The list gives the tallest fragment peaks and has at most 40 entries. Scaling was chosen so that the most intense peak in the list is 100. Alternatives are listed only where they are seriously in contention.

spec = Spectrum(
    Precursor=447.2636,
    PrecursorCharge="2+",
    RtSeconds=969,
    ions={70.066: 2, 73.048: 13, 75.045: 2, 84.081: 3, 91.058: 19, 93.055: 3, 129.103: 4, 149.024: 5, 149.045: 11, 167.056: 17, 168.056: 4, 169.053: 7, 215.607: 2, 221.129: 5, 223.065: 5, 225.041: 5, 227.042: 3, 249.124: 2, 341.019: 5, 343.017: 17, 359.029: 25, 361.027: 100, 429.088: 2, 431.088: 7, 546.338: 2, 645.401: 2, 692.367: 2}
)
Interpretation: TFVKDRK [very likely]
Modifications: none | Molecular formula: C40H68N12O11 | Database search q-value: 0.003 | Species: Mus musculus | Order not fixed by the main ion series: T1-F2, K4-K7
Ion assignments: {"imm(K-17)": 84.081, "y1-18": 129.103, "a2": 221.129, "b2": 249.124, "y4": 546.338, "y5": 645.401}

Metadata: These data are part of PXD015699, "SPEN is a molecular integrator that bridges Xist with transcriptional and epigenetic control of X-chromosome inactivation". The sample analysed here came from Mus musculus. The sample: material: nuclear extract; extract: GFP-trap immunoprecipitate. Protein digestion was performed with trypsin. Which instrument and fragmentation? Q Exactive HF-X and HCD.